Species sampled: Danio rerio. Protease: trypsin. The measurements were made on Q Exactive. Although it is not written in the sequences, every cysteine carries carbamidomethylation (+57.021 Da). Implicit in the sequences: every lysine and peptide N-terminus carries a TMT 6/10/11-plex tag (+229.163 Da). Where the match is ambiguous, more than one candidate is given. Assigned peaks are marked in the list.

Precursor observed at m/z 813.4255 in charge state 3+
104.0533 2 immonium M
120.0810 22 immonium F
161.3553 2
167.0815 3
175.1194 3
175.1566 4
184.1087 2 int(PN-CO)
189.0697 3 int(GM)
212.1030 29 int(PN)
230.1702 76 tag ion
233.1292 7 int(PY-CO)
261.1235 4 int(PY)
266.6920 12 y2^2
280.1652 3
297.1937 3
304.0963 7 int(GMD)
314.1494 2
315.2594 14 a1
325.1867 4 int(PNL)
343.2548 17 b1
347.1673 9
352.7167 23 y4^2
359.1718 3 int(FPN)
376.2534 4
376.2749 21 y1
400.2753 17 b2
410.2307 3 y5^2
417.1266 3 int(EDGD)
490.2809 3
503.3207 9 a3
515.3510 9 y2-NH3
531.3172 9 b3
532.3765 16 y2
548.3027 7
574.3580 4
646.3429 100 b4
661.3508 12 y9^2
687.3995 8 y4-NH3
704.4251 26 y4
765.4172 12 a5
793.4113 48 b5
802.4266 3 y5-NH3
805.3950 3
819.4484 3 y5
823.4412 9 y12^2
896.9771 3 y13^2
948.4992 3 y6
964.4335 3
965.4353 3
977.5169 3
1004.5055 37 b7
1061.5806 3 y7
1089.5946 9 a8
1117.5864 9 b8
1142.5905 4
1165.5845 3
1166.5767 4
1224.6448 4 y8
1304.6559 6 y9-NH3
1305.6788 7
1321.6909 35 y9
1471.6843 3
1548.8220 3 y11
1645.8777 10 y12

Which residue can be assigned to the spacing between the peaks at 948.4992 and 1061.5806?
The gap equals 113.0814 and corresponds to leucine or isoleucine (L/I), which has a residue mass of 113.0841.

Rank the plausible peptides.
LGMDFPNLPYLEDGDRK (0.99)

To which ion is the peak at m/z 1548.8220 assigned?
m/z 1548.8220 corresponds to y11, i.e. the last 11 residues (NLPYLEDGDRK), charge 1+.

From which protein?
glutathione transferase (gstm.1, Q6PFJ6), residues 53 to 69.

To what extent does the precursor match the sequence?
Using the theoretical m/z of 813.4312, one obtains an error of -7.0 ppm.

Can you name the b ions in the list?
b1, b2, b3, b4, b5, b7 and b8.